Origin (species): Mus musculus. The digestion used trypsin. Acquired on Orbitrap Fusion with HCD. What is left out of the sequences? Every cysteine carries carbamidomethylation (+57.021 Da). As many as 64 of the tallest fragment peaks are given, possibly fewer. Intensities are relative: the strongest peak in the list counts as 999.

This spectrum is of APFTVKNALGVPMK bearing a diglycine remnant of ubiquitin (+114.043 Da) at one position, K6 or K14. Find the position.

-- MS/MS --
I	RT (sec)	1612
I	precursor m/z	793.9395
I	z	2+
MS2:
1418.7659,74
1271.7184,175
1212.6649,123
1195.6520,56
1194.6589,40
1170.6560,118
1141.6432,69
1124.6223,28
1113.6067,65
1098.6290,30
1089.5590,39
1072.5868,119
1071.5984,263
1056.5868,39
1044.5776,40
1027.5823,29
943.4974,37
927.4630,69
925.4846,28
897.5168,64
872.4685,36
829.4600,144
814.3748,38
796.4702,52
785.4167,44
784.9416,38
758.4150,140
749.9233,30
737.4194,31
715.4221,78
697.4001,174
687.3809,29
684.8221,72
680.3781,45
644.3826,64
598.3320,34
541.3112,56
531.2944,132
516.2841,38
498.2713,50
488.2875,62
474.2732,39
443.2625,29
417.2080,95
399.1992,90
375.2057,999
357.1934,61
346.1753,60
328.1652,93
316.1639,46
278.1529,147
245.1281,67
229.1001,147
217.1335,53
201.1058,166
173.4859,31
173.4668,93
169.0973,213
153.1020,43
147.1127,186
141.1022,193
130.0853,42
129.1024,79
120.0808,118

The site is K6, and the peptide is written APFTVK(+114.04)NALGVPMK. The modification must be on K6, not on K14, to fit y1 at 147.1127, y2 at 278.1529 and y3 at 375.2057.

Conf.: near certain, 98%
Assignments: y1 (147.11) | y2 (278.15) | y3 (375.21) | y4 (474.27) | y5 (531.29) | y6 (644.38) | y7 (715.42) | y8 (829.46) | y9 (1071.60) | y10 (1170.66) | y11 (1271.72) | y12 (1418.77) | b2 (169.10) | b3 (316.16) | b4 (417.21) | b5 (516.28) | b6 (758.42) | b7 (872.47) | b8 (943.50) | b9 (1056.59) | b10 (1113.61) | b11 (1212.66) | y1-H2O (129.10) | y1-NH3 (130.09) | y3-H2O (357.19) | b4-H2O (399.20) | b5-H2O (498.27) | b8-H2O (925.48) | b11-H2O (1194.66) | b11-NH3 (1195.65) | b11-NH3²⁺ (598.33) | a2 (141.10) | a5 (488.29) | precursor-H2O²⁺ (784.94) | precursor-NH3²⁺ (785.42) | internal-PM-CO (201.11) | internal-PF-CO (217.13) | internal-PM (229.10) | internal-PF (245.13) | internal-PFT-H2O (328.17) | internal-PFT (346.18) | internal-TVK(+114.04) (443.26) | internal-K(+114.04)NAL (541.31) | internal-PFTVK(+114.04) (687.38) | immonium F (120.08)